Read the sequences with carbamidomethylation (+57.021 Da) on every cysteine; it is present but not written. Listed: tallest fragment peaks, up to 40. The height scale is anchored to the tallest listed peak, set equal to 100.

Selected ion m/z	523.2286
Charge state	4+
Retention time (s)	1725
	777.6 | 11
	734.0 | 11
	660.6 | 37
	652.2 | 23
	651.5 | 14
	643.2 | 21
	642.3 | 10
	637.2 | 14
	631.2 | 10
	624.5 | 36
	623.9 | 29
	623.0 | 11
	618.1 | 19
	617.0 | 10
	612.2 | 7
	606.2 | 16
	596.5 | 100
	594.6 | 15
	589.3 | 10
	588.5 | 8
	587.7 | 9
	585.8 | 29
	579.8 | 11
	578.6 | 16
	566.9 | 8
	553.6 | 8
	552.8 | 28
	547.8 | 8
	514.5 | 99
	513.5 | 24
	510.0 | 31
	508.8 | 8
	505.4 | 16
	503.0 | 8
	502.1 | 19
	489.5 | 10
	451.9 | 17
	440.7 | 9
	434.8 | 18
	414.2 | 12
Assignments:
  552.8 y9^2
  596.5 y10^2
  660.6 y11^2
  734.0 y12^2
  777.6 y13^2
  566.9 y15^3
  606.2 b7-H2O
Best hit: YGDGGSSFQSTTGHCVHMR(+6) [confident]
Modified residues: a heavy SILAC label on R19
Calculated mass: 2088.8837 Da
Precursor mass error: +0.7 ppm
Bonds covered: 6 of 18
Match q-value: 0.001
Organism: Mus musculus

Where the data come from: Source species: Mus musculus. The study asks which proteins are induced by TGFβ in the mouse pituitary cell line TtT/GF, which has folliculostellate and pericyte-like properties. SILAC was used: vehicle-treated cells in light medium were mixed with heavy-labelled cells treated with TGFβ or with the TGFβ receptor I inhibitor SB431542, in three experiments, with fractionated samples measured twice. The sample: strain: TtT/GF; material: cultured cells; silac mix: vehicle (light) and SB431542 TGFβ receptor I inhibitor (heavy); fraction: fraction 22. Enzymatic digestion was performed using trypsin. Acquired on LTQ Orbitrap. Fragment masses are of low resolution, good to about 0.5 m/z.